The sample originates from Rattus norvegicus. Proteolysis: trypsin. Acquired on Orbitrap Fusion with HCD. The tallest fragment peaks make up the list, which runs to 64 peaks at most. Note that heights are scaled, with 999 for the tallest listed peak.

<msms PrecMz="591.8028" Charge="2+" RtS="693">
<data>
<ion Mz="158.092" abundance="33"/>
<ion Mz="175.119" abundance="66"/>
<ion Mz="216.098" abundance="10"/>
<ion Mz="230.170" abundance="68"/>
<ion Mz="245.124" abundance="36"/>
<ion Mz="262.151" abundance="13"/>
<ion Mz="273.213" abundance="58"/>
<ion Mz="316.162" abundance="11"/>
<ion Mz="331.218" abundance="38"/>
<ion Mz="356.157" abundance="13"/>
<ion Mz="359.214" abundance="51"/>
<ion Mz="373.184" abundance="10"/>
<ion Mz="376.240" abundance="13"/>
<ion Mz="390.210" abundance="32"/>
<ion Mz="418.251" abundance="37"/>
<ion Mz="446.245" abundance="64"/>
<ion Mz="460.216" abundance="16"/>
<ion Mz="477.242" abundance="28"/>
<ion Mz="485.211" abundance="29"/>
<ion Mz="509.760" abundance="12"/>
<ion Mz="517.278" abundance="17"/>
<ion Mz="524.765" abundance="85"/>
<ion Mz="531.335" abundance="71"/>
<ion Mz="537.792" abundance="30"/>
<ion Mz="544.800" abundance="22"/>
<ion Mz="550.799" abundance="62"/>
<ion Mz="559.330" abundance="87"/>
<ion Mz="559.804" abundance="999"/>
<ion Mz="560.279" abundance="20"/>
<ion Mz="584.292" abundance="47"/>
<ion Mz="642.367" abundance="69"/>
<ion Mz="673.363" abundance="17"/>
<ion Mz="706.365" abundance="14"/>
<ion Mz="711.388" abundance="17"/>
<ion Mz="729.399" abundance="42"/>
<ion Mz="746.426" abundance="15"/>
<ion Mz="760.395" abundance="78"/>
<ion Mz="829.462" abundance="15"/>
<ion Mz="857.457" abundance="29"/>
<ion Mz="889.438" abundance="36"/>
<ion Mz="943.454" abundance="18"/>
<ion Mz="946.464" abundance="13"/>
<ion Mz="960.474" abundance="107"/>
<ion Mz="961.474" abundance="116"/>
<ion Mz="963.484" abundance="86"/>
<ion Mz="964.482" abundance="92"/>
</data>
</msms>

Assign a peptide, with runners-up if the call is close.
[TMT6plex]-ESLM[Oxidation]SQSR, near certain, 99%

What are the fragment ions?
mz,ion
559.804,precursor-CH4SO^2
559.330,b_3
760.395,y_7-CH4SO
531.335,a_3
642.367,b_4-CH4SO
230.170,intact tag
175.119,y_1
446.245,b_2
359.214,b_1
729.399,b_5-CH4SO
331.218,a_1
418.251,a_2
245.124,y_2-NH3
158.092,y_1-NH3
390.210,y_3
857.457,b_6-CH4SO
477.242,y_4
560.279,y_5-CH4SO
673.363,y_6-CH4SO
460.216,y_4-NH3
706.365,b_4
262.151,y_2
373.184,y_3-NH3

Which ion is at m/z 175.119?
mz=175.119; ion=y_1; description=the last residue (R), charge 1+

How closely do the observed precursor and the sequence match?
Since the calculated m/z is 591.8029, the error works out to -0.2 ppm.